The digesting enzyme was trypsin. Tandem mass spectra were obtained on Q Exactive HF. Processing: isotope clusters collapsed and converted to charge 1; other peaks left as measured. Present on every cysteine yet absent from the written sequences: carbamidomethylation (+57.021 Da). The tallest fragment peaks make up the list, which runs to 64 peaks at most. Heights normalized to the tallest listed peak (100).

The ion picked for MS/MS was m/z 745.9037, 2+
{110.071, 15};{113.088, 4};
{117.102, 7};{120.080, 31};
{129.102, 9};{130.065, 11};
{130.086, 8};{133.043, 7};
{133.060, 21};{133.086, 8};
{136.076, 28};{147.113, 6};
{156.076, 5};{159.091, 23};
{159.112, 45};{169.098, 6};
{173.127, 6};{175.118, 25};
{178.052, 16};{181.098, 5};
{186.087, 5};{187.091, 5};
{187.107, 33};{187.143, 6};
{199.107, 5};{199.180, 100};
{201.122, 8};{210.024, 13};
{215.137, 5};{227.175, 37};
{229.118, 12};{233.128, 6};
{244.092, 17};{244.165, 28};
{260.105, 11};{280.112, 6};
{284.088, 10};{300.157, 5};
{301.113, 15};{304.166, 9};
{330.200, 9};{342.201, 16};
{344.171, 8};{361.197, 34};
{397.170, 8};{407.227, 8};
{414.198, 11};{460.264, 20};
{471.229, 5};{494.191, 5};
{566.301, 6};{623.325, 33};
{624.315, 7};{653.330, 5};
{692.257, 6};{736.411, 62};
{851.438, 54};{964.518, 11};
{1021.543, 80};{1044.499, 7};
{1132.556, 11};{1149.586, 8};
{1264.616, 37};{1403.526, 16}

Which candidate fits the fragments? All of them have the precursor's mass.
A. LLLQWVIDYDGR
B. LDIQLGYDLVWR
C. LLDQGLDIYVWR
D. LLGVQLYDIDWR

LLDQGLDIYVWR, listed as C.

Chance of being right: 99%
Marked peaks: Imm-Y at 136.076, Imm-W at 159.091, y1 at 175.118, int QG at 186.087, a2 at 199.180, int LD-CO at 201.122, b2 at 227.175, int LD at 229.118, int DQ at 244.092, int DQG at 301.113, b3 at 342.201, y2-NH3 at 344.171, y2 at 361.197, int LDQG at 414.198, y3 at 460.264, y9-H2O++ at 566.301, y4 at 623.325, y5 at 736.411, y6 at 851.438, y7 at 964.518, y8 at 1021.543, y10 at 1264.616